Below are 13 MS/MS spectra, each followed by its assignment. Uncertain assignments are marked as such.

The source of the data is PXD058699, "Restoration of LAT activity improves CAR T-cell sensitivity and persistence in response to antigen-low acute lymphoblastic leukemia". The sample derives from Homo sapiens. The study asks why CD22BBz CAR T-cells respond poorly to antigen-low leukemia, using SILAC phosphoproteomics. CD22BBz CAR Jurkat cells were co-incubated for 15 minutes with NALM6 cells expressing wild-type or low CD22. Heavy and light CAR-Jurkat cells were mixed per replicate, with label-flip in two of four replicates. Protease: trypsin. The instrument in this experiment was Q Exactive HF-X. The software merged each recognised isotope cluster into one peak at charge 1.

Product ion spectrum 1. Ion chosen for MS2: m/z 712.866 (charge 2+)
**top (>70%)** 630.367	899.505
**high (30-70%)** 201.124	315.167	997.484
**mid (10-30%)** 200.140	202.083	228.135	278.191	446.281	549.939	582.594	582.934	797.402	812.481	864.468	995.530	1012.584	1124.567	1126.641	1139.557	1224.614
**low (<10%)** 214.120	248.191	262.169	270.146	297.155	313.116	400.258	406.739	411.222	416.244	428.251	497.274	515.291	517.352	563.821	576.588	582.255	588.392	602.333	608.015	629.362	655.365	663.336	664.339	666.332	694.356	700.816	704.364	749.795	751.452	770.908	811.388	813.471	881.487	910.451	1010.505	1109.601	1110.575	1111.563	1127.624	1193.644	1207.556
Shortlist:
  TVNLSVT[Phospho]PSPAPR[Label:13C(6)] - near certain, 99%
Explained peaks: 630.37 = y6 | 899.51 = y9-H3PO4 | 315.17 = b3 | 997.48 = y9 | 201.12 = b2 | 812.48 = y8-H3PO4 | 1126.64 = y11-H3PO4 | 200.14 = int(NL-CO) | 1224.61 = y11 | 1012.58 = y10-H3PO4 | 228.14 = int(NL) | 446.28 = y4 | 278.19 = y2 | 811.39 = y7 | 297.16 = b3-H2O | 1110.58 = y10 | 411.22 = b4-NH3 | 910.45 = y8 | 563.82 = y11-H3PO4++ | 813.47 = y8-H3PO4 isotope | 497.27 = b5-H2O | 406.74 = y8-H3PO4++ | 428.25 = b4 | 400.26 = a4 | 1111.56 = y10 isotope | 881.49 = b9-H3PO4 | 515.29 = b5 | 214.12 = int(VN)

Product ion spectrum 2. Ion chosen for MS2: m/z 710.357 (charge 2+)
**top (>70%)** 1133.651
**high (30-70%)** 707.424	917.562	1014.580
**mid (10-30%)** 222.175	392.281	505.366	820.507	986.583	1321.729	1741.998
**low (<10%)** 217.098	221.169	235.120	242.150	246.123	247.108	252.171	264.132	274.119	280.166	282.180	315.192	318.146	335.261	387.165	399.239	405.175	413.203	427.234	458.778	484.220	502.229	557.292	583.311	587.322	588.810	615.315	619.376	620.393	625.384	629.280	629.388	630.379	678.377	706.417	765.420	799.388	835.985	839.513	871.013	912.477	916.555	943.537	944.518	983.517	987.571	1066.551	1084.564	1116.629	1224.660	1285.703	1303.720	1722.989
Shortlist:
  STFS[Phospho]PISDIGLAK[Label:2H(4)] - near certain, 99%
Explained peaks: 1133.65 = y11-H3PO4 | 917.56 = y9 | 707.42 = y7 | 986.58 = y10-H3PO4 | 505.37 = y5 | 820.51 = y8 | 222.18 = y2 | 392.28 = y4 | 405.18 = b4-H3PO4 | 620.39 = y6 | 318.15 = b3-H2O | 987.57 = y10-H3PO4 isotope | 1084.56 = y10 | 615.32 = b6-H3PO4 | 413.20 = int(PISD) | 335.26 = y3 | 242.15 = int(GLA) | 1066.55 = y10-H2O | 502.23 = b5-H3PO4 | 583.31 = int(PISDIG)

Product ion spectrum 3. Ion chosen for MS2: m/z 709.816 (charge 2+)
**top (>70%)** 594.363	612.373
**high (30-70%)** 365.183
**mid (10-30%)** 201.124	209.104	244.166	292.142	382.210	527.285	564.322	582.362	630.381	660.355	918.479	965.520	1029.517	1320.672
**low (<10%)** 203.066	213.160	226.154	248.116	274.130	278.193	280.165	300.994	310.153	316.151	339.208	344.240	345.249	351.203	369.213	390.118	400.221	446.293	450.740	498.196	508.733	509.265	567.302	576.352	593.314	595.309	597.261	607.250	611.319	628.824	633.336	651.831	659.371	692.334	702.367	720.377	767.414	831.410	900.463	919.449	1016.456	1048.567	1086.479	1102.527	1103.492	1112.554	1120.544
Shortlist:
  SLDSPTSS[Phospho]PGAGTR[Label:13C(6)] - likely, 75%
  SLDSPTS[Phospho]SPGAGTR[Label:13C(6)] - long shot, 10%
Explained peaks under the best match: 564.32 = y6 | 918.48 = y10-H3PO4 | 201.12 = b2 | 1016.46 = y10 | 316.15 = b3 | 508.73 = y10++ | 1120.54 = y12-H3PO4 | 339.21 = y3 | 720.38 = y8-H3PO4 | 1103.49 = y11 | 633.34 = y7-H3PO4

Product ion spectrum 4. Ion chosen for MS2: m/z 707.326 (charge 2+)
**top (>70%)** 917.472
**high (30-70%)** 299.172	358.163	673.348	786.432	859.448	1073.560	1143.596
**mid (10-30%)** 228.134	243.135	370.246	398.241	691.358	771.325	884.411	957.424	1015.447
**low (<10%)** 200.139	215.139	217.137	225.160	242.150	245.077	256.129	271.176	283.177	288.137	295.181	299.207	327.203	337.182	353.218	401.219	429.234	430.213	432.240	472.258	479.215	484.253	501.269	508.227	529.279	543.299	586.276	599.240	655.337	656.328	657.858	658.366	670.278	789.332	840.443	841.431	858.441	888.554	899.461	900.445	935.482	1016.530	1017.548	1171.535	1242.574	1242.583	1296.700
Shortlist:
  IEDVPAPSTS[Phospho]ADK[Label:2H(4)] - long shot, 35%
  IEDVPAPST[Phospho]SADK[Label:2H(4)] - long shot, 20%
  IEDVPAPS[Phospho]TSADK[Label:2H(4)] - long shot, 20%
Explained peaks under the best match: 358.16 = b3 | 859.45 = y9-H3PO4 | 1073.56 = y11-H3PO4 | 691.36 = y7-H3PO4 | 771.33 = y7-H2O | 957.42 = y9 | 243.14 = b2 | 215.14 = a2 | 256.13 = int(APS) | 1171.54 = y11 | 789.33 = y7 | 479.22 = y9++ | 586.28 = y11++

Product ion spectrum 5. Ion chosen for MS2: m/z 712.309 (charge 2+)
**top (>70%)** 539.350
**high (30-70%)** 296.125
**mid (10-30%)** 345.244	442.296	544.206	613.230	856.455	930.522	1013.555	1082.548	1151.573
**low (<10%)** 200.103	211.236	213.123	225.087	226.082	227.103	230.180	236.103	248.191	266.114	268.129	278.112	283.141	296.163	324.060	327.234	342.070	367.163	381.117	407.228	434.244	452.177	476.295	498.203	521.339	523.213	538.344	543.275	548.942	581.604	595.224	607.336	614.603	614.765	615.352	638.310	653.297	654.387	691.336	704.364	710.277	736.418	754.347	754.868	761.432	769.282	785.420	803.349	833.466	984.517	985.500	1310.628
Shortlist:
  SSS[Phospho]PEAMDPPPPK[Label:2H(4)] - likely, 70%
  SS[Phospho]SPEAMDPPPPK[Label:2H(4)] - long shot, 15%
  S[Phospho]SSPEAMDPPPPK[Label:2H(4)] - long shot, 15%
Explained peaks under the best match: 539.35 = y5 | 345.24 = y3 | 1082.55 = y10 | 1151.57 = y11-H3PO4 | 856.46 = y8 | 442.30 = y4 | 544.21 = int(PEAMD) | 248.19 = y2 | 785.42 = y7 | 985.50 = y9 | 227.10 = int(PE) | 342.07 = b3 | 327.23 = y3-H2O | 324.06 = b3-H2O | 230.18 = y2-H2O

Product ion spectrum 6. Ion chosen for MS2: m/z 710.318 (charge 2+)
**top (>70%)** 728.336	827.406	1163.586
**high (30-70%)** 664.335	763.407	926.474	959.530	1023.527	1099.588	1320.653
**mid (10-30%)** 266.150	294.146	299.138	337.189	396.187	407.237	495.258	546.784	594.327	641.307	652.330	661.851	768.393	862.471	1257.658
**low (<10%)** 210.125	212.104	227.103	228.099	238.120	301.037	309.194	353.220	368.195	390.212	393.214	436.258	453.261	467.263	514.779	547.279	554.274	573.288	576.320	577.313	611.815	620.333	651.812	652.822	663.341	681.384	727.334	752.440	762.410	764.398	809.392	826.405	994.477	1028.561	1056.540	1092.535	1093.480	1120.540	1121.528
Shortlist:
  SAAS[Phospho]PVVSSM[Oxidation]PER[Label:13C(6)] - near certain, 98%
Explained peaks: 1163.59 = y11-H3PO4 | 728.34 = y6 | 827.41 = y7 | 1023.53 = y9 | 959.53 = y9-CH4SO | 664.34 = y6-CH4SO | 763.41 = y7-CH4SO | 926.47 = y8 | 299.14 = b4-H3PO4 | 495.26 = b6-H3PO4 | 407.24 = y3 | 594.33 = b7-H3PO4 | 396.19 = b5-H3PO4 | 641.31 = y5 | 546.78 = y10-H3PO4++ | 862.47 = y8-CH4SO | 768.39 = b9-H3PO4 | 764.40 = y7-CH4SO isotope | 212.10 = b3-H2O | 577.31 = y5-CH4SO | 554.27 = y4 | 227.10 = int(PE) | 547.28 = y10-H3PO4++ isotope | 809.39 = y7-H2O | 390.21 = y3-NH3

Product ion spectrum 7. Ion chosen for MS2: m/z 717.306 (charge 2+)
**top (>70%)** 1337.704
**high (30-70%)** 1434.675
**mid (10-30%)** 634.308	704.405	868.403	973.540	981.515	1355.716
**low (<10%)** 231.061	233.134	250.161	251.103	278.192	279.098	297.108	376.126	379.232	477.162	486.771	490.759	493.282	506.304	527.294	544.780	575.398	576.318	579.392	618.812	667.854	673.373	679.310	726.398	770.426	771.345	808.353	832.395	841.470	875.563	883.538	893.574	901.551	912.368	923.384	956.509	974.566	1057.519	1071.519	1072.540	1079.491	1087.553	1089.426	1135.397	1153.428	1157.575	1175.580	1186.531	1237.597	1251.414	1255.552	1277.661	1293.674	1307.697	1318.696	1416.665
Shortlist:
  ESYDAPPT[Phospho]PSGAR[Label:13C(6)] - very likely, 90%
Explained peaks: 868.40 = y8 | 770.43 = y8-H3PO4 | 493.28 = y5 | 673.37 = y7-H3PO4 | 576.32 = y6-H3PO4 | 477.16 = b4-H2O | 841.47 = y9-H3PO4 | 956.51 = y10-H3PO4 | 771.35 = y7

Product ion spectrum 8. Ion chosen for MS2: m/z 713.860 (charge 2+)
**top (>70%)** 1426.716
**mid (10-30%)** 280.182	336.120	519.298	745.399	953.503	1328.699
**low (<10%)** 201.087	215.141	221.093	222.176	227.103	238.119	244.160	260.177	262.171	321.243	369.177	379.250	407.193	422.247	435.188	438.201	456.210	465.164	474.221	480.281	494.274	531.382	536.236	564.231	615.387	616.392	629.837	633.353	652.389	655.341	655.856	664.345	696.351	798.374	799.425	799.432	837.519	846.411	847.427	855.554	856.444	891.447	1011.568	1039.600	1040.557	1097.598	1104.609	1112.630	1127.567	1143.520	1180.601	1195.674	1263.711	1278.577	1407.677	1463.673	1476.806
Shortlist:
  TPTSSPASS[Phospho]PLVAK[Label:2H(4)] - likely, 65%
  TPTSSPAS[Phospho]SPLVAK[Label:2H(4)] - long shot, 25%
Explained peaks under the best match: 1426.72 = prec | 953.50 = y9 | 531.38 = y5 | 222.18 = y2 | 1127.57 = y11 | 456.21 = b5-H2O | 856.44 = y8 | 321.24 = y3 | 474.22 = b5 | 369.18 = b4-H2O

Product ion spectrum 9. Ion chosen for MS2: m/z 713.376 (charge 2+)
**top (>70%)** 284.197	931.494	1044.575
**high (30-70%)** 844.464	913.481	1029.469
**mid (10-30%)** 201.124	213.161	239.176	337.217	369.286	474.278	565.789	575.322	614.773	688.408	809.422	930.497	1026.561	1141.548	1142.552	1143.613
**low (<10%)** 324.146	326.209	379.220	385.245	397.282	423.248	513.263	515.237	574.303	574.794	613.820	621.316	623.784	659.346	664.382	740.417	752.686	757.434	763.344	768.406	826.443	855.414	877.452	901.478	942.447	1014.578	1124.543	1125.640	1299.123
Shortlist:
  LAVLSSS[Phospho]LTHWK[Label:2H(4)] - near certain, 98%
Explained peaks: 284.20 = b3 | 931.49 = y8-H3PO4 | 1044.58 = y9-H3PO4 | 1029.47 = y8 | 844.46 = y7-H3PO4 | 1142.55 = y9 | 337.22 = y2 | 474.28 = y3 | 201.12 = int(LS) | 575.32 = y4 | 688.41 = y5 | 213.16 = int(VL) | 369.29 = a4 | 942.45 = y7 | 1124.54 = y9-H2O | 324.15 = int(HW) | 515.24 = y8++ | 855.41 = y6 | 664.38 = prec-H3PO4++ | 757.43 = y6-H3PO4 | 397.28 = b4 | 621.32 = y10++ | 379.22 = y6-H3PO4++

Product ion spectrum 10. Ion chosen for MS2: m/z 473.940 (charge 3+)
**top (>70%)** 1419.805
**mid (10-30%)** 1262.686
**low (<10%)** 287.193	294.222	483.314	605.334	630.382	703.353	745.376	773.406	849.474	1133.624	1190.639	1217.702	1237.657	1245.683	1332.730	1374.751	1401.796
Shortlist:
  SLISALK[Label:2H(4)]NLS[Phospho]SAK[Label:2H(4)] - long shot, 30%
  SLISALK[Label:2H(4)]NLSS[Phospho]AK[Label:2H(4)] - long shot, 30%
Explained peaks under the best match: 1419.81 = prec | 605.33 = y6-H3PO4 | 1332.73 = y12 | 703.35 = y6

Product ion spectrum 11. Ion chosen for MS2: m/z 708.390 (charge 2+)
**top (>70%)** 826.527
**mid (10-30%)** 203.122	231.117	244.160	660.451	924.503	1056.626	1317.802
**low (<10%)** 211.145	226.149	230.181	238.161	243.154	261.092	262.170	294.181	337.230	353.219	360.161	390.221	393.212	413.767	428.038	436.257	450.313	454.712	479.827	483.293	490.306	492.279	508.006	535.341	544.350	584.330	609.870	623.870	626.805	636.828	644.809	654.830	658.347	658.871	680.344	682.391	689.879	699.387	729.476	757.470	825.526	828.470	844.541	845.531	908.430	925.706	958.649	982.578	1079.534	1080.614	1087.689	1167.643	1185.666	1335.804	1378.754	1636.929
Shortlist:
  VMEK[Label:2H(4)]PS[Phospho]PLLVGR[Label:13C(6)] - near certain, 99%
Explained peaks: 826.53 = y8-H3PO4 | 244.16 = int(EK[Label:2H(4)]-H2O) | 924.50 = y8 | 660.45 = y6 | 203.12 = a2 | 231.12 = b2 | 1056.63 = y9 | 1087.69 = y10-H3PO4 | 360.16 = b3 | 238.16 = y2 | 337.23 = y3 | 262.17 = int(EK[Label:2H(4)]) | 658.35 = b6-H3PO4 | 479.83 = y9-H3PO4++ | 609.87 = y11-H3PO4++ | 261.09 = int(ME) | 729.48 = y7-H3PO4 | 450.31 = y4 | 393.21 = int(MEK[Label:2H(4)]) | 544.35 = y10-H3PO4++ | 958.65 = y9-H3PO4 | 699.39 = prec-H2O++ | 230.18 = int(K[Label:2H(4)]P) | 211.15 = int(PL) | 492.28 = b4 | 413.77 = y8-H3PO4++ | 1167.64 = y10-H2O | 584.33 = y10-H2O++ | 1185.67 = y10

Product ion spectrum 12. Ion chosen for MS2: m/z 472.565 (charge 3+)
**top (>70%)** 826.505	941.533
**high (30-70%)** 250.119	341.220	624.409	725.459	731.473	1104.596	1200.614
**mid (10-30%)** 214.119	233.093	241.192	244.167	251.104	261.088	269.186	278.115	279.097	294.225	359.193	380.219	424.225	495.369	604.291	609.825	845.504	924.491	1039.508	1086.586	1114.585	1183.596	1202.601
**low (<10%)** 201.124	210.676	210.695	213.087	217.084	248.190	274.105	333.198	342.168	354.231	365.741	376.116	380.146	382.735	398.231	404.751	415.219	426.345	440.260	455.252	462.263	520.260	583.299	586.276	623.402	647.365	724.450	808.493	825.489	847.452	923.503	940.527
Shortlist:
  VNYDTTES[Phospho]K[Label:2H(4)]LR[Label:13C(6)] - near certain, 99%
Explained peaks: 826.51 = y7-H3PO4 | 941.53 = y8-H3PO4 | 725.46 = y6-H3PO4 | 624.41 = y5-H3PO4 | 250.12 = int(NY-CO) | 1104.60 = y9-H3PO4 | 924.49 = y7 | 214.12 = b2 | 495.37 = y4-H3PO4 | 609.83 = y10-H3PO4++ | 1039.51 = y8 | 279.10 = int(YD) | 278.12 = int(NY) | 294.23 = y2 | 251.10 = int(YD-CO) | 248.19 = y4-H3PO4++ | 426.35 = y3 | 520.26 = y8++ | 217.08 = int(DT) | 380.15 = int(YDT)

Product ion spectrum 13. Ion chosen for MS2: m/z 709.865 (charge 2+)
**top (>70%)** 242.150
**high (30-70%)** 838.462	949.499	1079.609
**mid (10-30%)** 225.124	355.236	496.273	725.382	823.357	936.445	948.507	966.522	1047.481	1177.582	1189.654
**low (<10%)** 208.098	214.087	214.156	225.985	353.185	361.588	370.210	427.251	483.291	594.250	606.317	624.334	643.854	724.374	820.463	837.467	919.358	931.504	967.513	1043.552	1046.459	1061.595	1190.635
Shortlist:
  IQIQLTQS[Phospho]FEK[Label:2H(4)] - near certain, 98%
Explained peaks: 242.15 = b2 | 1079.61 = y9-H3PO4 | 838.46 = y7-H3PO4 | 225.12 = b2-NH3 | 725.38 = y6-H3PO4 | 1177.58 = y9 | 966.52 = y8-H3PO4 | 1047.48 = y8-NH3 | 936.45 = y7 | 355.24 = b3 | 496.27 = y4-H3PO4 | 823.36 = y6 | 214.16 = a2 | 624.33 = y5-H3PO4 | 370.21 = int(QIQ) | 594.25 = y4 | 427.25 = y3 | 967.51 = y8-H3PO4 isotope | 483.29 = b4